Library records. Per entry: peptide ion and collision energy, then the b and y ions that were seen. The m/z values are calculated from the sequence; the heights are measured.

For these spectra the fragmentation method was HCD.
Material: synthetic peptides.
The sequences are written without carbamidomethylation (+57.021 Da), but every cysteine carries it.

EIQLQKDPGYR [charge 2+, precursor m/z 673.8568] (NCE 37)
175.119	7	y1
243.134	2	b2
338.182	1	y2
368.193	1	y6++
371.193	8	b3
395.204	1	y3
432.222	2	y7++
484.277	1	b4
488.764	1	y8++
492.257	100	y4
552.793	1	y9++
607.283	2	y5
609.336	1	y10++
735.378	4	y6
855.457	1	b7
863.437	6	y7
976.521	6	y8
1104.580	2	y9

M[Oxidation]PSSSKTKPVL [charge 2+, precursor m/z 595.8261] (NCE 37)
132.102	12	y1
231.170	17	y2
245.095	68	b2
328.223	100	y3
332.127	9	b3
430.266	8	y8++
456.318	22	y4
473.782	12	y9++
522.308	44	y10++
530.279	14	b10++
557.366	15	y5
685.461	19	y6
772.493	20	y7
859.525	22	y8
863.429	14	b8
946.557	32	y9
1043.609	23	y10

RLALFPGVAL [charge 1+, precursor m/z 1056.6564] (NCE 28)
454.314	44	b4
456.282	100	y5
601.382	88	b5
603.350	19	y6
854.525	28	b8
925.562	68	b9

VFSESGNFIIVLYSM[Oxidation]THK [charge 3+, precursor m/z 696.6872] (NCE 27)
147.113	5	y1
247.144	41	b2
334.176	6	b3
619.287	14	y5
769.905	8	y13++
782.350	26	y6
813.421	31	y14++
877.943	16	y15++
895.434	32	y7
921.459	100	y16++
994.503	41	y8
994.993	18	y17++
1107.587	37	y9

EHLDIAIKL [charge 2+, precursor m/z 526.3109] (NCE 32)
132.102	6	y1
260.197	85	y2
267.109	73	b2
373.281	11	y3
380.193	26	b3
444.318	10	y4
460.764	14	b8++
461.790	16	y8++
495.220	28	b4
557.402	9	y5
608.304	31	b5
672.429	17	y6
679.341	100	b6
785.513	25	y7
792.425	21	b7
920.520	1	b8

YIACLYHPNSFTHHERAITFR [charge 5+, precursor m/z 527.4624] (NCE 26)
175.119	3	y1
277.155	31	b2
348.192	4	b3
382.232	3	y6++
389.544	3	y9+++
423.227	3	y10+++
446.754	2	y7++
501.260	3	y12+++
515.283	9	y8++
571.625	39	y14+++
583.812	7	y9++
617.312	35	y15+++
634.336	9	y10++
671.666	35	y16+++
709.361	100	y17+++
751.387	6	y12++
762.704	60	y18+++
786.383	23	y19+++
808.408	5	y13++
856.934	47	y14++
925.464	4	y15++

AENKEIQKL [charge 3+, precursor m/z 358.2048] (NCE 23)
132.102	11	y1
201.087	25	b2
260.197	24	y2
286.637	5	b5++
379.742	10	y6++
388.255	14	y3
436.764	100	y7++
443.225	4	b4
501.285	51	y8++
572.267	13	b5
630.382	17	y5
758.477	5	y6

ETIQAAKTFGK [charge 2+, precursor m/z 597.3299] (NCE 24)
204.134	25	y2
231.098	28	b2
344.182	11	b3
351.203	13	y3
425.743	20	y8++
452.250	24	y4
472.240	11	b4
482.285	83	y9++
532.809	32	y10++
543.277	15	b5
580.345	30	y5
614.314	9	b6
651.382	60	y6
722.420	100	y7
742.409	5	b7
843.457	6	b8
850.478	85	y8
963.562	31	y9
990.525	9	b9
1047.547	6	b10